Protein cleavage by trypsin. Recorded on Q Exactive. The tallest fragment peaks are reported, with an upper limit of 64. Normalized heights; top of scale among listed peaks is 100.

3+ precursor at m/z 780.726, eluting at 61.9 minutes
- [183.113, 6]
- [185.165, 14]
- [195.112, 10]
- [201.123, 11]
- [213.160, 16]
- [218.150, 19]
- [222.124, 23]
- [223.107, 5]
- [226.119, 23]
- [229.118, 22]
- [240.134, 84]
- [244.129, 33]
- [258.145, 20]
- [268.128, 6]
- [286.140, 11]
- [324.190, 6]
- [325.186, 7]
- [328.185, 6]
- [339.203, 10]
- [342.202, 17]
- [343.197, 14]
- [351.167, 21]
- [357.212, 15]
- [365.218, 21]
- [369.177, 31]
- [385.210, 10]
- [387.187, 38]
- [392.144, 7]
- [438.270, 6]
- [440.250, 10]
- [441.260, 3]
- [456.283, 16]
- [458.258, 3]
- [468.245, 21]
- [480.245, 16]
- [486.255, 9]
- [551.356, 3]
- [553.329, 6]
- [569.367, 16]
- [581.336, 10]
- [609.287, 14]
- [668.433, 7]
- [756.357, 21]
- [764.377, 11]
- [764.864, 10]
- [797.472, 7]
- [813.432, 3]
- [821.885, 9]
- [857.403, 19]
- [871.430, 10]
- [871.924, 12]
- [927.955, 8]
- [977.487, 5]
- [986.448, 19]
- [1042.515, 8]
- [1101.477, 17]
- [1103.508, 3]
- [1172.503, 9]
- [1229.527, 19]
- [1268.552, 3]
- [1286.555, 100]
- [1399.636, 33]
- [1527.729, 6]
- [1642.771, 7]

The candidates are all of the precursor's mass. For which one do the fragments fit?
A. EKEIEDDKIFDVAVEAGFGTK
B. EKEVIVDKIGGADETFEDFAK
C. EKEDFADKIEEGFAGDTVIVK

Answer: B, EKEVIVDKIGGADETFEDFAK. Compare the matched b and y ions: 3 for A, 23 for B and 3 for C.

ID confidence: 0.99
Interpreted peaks: 1286.555 -> y12, 240.134 -> b2-18, 387.187 -> b3, 244.129 -> int DK, 1399.636 -> y13, 369.177 -> b3-18, 229.118 -> int EV, 756.357 -> y6, 365.218 -> y3, 468.245 -> b4-18, 258.145 -> b2, 857.403 -> y7, 218.150 -> y2, 1229.527 -> y11, 986.448 -> y8, 1101.477 -> y9, 342.202 -> int EVI, 456.283 -> int IVDK, 213.160 -> int VI, 480.245 -> y4, 357.212 -> int KEV, 343.197 -> int VDK, 185.165 -> int VI-28, 609.287 -> y5, 201.123 -> y2-17, 764.377 -> y14^2, 339.203 -> int KEV-18, 486.255 -> b4, 821.885 -> y15^2, 1172.503 -> y10, 927.955 -> y17^2, 392.144 -> int FED, 1642.771 -> y15, 1527.729 -> y14, 328.185 -> int IVD, 324.190 -> int EVI-18, 183.113 -> y3^2, 977.487 -> y18^2, 1268.552 -> y12-18, 813.432 -> b7, 458.258 -> a4